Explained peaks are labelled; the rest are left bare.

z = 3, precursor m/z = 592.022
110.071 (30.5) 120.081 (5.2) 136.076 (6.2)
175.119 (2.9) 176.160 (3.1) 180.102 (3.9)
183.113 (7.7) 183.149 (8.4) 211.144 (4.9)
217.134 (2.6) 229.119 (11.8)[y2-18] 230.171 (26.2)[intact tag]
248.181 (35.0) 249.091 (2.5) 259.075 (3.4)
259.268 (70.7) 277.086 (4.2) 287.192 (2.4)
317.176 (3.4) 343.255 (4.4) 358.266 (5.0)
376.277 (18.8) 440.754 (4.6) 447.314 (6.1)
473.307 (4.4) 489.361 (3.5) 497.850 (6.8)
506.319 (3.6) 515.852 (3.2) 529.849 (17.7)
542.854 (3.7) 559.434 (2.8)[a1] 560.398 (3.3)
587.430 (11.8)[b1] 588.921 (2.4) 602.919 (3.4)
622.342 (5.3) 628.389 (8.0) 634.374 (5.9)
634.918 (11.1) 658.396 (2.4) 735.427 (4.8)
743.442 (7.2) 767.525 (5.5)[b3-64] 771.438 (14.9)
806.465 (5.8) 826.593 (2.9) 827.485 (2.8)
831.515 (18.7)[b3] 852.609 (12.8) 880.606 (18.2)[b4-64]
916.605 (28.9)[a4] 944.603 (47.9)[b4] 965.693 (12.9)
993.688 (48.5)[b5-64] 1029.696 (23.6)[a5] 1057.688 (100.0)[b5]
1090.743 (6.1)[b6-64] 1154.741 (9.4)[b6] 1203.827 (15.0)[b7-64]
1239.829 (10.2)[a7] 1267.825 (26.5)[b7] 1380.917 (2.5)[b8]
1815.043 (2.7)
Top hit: [TMT6plex]-K[TMT6plex]PM[Oxidation]IIPIIM[Oxidation]EV, 0.95
PTMs: a TMT 6/10/11-plex tag on the N-terminus, a TMT 6/10/11-plex tag on K1, oxidation on M3 and oxidation on M9 | Molecular formula: C76[13C]8H146N14[15N]2O20S2 | Calculated monoisotopic mass: 1773.0550 Da | Share of listed intensity explained: 52% | Protein: Ribonuclease J2 (rnjB, O31760) | Taxon: Bacillus subtilis | Neutral mass: 1773.044 Da
Looks chimeric with: [TMT6plex]-YGTALAPFYLAK[TMT6plex]/3 at m/z 591.68, with 376.277 [y1], 447.314 [y2], 560.398 [y3], 622.342 [b4], 735.427 [b5], 806.465 [b6]

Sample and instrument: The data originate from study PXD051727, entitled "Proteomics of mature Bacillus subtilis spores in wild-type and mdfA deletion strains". This sample is of Bacillus subtilis PY79 origin. The sample: strain: PY79; material: mature spores; extract: high pH reversed-phase peptide fraction; fraction: 7. The digestion used trypsin. The experiment used Orbitrap Fusion as its mass spectrometer.